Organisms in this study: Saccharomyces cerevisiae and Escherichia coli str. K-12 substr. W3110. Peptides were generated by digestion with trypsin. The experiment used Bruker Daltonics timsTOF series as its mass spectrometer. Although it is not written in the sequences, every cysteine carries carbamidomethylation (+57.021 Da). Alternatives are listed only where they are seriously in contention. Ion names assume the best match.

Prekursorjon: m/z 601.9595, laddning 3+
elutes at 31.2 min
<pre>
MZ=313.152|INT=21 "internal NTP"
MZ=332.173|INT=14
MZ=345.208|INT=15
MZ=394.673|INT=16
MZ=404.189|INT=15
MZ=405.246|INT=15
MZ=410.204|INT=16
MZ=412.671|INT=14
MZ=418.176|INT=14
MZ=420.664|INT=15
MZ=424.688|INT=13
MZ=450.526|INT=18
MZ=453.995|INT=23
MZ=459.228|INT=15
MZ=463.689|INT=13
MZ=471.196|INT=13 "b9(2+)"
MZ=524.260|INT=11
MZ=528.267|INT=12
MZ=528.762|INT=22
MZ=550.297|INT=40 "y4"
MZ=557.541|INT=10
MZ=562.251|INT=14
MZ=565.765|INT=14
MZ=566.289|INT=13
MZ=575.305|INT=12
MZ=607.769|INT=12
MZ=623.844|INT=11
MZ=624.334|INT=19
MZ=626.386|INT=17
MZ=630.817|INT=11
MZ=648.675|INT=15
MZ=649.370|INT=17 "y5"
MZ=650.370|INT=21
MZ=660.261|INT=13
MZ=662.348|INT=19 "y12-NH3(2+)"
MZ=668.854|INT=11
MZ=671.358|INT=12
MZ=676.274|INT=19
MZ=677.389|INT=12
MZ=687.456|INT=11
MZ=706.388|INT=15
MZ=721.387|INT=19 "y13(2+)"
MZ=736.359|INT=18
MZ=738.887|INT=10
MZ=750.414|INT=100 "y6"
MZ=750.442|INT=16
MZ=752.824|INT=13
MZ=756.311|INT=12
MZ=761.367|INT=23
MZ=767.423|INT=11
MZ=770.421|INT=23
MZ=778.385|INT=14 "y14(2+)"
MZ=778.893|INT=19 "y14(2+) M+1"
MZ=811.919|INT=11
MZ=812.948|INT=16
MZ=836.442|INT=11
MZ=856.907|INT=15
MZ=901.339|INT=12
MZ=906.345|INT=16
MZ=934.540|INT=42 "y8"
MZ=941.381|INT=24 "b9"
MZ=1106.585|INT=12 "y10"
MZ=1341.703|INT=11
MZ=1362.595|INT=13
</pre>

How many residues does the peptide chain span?
It contains 16 residues.

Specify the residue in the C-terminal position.
R, arginine.

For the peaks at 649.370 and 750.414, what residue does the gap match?
The gap is 101.044, which matches threonine (T), residue mass 101.048.

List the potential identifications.
TM[Oxidation]NTPHGDAITVFDLR
Confidence: near certain

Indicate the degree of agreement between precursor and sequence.
The deviation from the calculated m/z of 601.9613 is -3.0 ppm.

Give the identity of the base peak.
The peak at m/z 750.414 is the ion y6, which here means the last 6 residues (TVFDLR), charge 1+.

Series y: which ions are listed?
y4, y5, y6, y8, y10, y13 and y14.